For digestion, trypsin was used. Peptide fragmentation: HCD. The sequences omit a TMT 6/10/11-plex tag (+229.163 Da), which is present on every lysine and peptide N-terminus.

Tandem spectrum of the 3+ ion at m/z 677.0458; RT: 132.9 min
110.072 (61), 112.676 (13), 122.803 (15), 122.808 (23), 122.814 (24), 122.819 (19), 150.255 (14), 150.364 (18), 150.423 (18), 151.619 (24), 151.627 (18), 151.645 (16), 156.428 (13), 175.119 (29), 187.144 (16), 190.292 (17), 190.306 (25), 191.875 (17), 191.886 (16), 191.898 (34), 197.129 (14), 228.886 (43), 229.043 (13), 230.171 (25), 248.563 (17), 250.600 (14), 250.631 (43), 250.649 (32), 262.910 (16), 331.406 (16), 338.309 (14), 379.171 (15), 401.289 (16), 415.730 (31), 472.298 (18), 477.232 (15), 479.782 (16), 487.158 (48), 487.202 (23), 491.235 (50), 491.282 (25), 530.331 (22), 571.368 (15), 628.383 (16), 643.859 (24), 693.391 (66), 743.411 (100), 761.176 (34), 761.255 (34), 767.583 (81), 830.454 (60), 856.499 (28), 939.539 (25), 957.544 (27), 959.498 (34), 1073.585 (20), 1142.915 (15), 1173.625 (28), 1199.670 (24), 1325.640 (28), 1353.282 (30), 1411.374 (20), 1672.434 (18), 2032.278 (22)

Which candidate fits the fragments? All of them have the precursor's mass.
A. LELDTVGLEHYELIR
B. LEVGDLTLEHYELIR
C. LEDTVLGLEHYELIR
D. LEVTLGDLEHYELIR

Option: B; peptide: LEVGDLTLEHYELIR. Per candidate, the matched b and y ions number 10 for A, 16 for B, 10 for C and 11 for D.

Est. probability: 0.99
Ions assigned: imm. H at 110.072, y_1 at 175.119, intact tag at 230.171, y_3 at 401.289, y_6^2 at 415.730, b_2 at 472.298, y_4 at 530.331, b_3 at 571.368, b_4 at 628.383, y_10^2 at 643.859, y_5 at 693.391, b_5 at 743.411, y_6 at 830.454, b_6 at 856.499, b_7-18 at 939.539, b_7 at 957.544, y_7 at 959.498, y_9 at 1173.625, b_9 at 1199.670